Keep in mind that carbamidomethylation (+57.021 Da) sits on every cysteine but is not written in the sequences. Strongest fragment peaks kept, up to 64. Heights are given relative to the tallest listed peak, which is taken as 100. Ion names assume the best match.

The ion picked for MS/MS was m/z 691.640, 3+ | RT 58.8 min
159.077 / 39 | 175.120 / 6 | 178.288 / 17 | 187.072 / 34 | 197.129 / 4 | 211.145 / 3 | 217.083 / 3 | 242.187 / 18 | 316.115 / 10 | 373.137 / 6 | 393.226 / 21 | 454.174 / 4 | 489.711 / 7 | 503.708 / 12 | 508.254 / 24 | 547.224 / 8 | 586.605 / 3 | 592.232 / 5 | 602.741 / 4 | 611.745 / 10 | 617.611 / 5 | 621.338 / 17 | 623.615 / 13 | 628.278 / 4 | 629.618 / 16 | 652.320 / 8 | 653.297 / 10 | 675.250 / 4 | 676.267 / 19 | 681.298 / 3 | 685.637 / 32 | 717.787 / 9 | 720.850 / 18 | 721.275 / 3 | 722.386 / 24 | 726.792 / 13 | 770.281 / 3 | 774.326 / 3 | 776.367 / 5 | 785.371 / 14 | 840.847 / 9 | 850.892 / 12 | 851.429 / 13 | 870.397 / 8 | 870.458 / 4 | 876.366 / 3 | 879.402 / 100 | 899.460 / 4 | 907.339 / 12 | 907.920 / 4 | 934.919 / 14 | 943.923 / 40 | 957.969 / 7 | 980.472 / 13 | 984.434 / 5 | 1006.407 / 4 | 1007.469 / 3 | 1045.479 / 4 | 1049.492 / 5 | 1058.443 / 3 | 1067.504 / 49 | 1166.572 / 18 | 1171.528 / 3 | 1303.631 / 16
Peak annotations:
  159.077 a_2
  175.120 y_1
  187.072 b_2
  217.083 internal-SE
  316.115 b_3
  373.137 b_4
  393.226 y_3
  454.174 b_8^2
  503.708 b_9^2
  508.254 y_4
  547.224 b_10^2
  586.605 y_15^3
  602.741 b_11-H2O^2
  611.745 b_11^2
  621.338 y_5
  629.618 y_16^3
  652.320 y_11^2
  653.297 y_17^3
  676.267 b_12^2
  685.637 precursor-H2O^3
  717.787 b_13-H2O^2
  720.850 y_12^2
  722.386 y_6
  726.792 b_13^2
  770.281 b_7
  774.326 b_14-H2O^2
  776.367 y_13-H2O^2
  785.371 y_13^2
  840.847 b_15^2
  850.892 y_14^2
  851.429 y_7
  870.397 y_15-H2O^2
  876.366 b_16^2
  879.402 y_15^2
  907.339 b_8
  934.919 y_16-H2O^2
  943.923 y_16^2
  980.472 y_8
  1006.407 b_9
  1049.492 y_9-H2O
  1067.504 y_9
  1166.572 y_10
  1303.631 y_11
Best match: DAEGMEHHVSEETLDAFR
Reliability: 99%
Next best: none
Calculated monoisotopic mass: 2071.8905 Da | Matched intensity: 85% | Bonds covered: 17 of 17 | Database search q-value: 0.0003 | From protein: Transcriptional regulator MntR (mntR, Q8X7U4) | Residues whose order the peaks leave open: none

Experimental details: Taxon: Escherichia coli. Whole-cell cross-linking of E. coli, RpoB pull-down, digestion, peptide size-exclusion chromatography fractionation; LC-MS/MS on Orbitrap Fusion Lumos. Recorded for this sample: fraction: peptide SEC fraction 10. The digesting enzyme was trypsin. The spectra come from Orbitrap Fusion Lumos, and fragmentation was by HCD.